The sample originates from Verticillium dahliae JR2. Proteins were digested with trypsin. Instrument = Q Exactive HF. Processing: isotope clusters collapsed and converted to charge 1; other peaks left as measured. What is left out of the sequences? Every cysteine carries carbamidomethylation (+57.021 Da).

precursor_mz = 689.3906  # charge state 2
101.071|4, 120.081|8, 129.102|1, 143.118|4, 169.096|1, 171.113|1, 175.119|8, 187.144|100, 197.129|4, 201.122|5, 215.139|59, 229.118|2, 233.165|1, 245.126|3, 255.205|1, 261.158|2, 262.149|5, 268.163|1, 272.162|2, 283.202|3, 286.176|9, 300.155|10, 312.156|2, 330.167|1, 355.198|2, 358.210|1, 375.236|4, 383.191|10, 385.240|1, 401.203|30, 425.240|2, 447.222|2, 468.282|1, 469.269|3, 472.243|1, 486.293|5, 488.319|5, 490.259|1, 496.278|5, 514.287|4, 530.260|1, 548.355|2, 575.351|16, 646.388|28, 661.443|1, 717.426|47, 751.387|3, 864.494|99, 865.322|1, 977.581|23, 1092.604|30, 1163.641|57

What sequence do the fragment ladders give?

Precursor neutral mass is 1376.767 Da (m/z 689.3906, charge state 2+).

Series: y; read from: C-terminus; start: water plus a proton (19.018):
y1 175.119: +156.101 = R
y2 262.149: +87.030 = S
y3 375.236: +113.087 = L/I
y4 488.319: +113.083 = L/I
y5 575.351: +87.032 = S
y6 646.388: +71.037 = A
y7 717.426: +71.038 = A
y8 864.494: +147.068 = F
y9 977.581: +113.087 = L/I
y10 1092.604: +115.023 = D
y11 1163.641: +71.037 = A
From the last y ion up to MH+: 214.13 = a gap that may be L/I + T (this step gives no order)

Here is the b series, read from the N-terminus and starting from a proton (1.007):
b2 215.139: +214.132 = a gap that may be L/I + T (this step gives no order)
b3 286.176: +71.037 = A
b4 401.203: +115.027 = D
b5 514.287: +113.084 = L/I

What the steps support is [gap 214.132]ADLFAASLLSR; they leave the rest open. Each L may be isoleucine.

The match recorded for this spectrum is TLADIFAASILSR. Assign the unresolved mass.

The gap of 214.132 is TL, calculated 214.132.
Peptide mass: 1376.766 Da (calculated).

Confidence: confident, 99%
Annotation: F immonium at 120.081, y1 at 175.119, a2 at 187.144, b2-H2O at 197.129, int SI at 201.122, b2 at 215.139, int DI at 229.118, int IF-CO at 233.165, y2-NH3 at 245.126, int IF at 261.158, y2 at 262.149, b3-H2O at 268.163, int ASI at 272.162, b3 at 286.176, int LAD at 300.155, y3-NH3 at 358.210, y3 at 375.236, b4-H2O at 383.191, b4 at 401.203, int ADIF at 447.222, a5 at 486.293, y4 at 488.319, b5-H2O at 496.278, b5 at 514.287, y5 at 575.351, y6 at 646.388, y7 at 717.426, y8 at 864.494, y9 at 977.581, y10 at 1092.604, y11 at 1163.641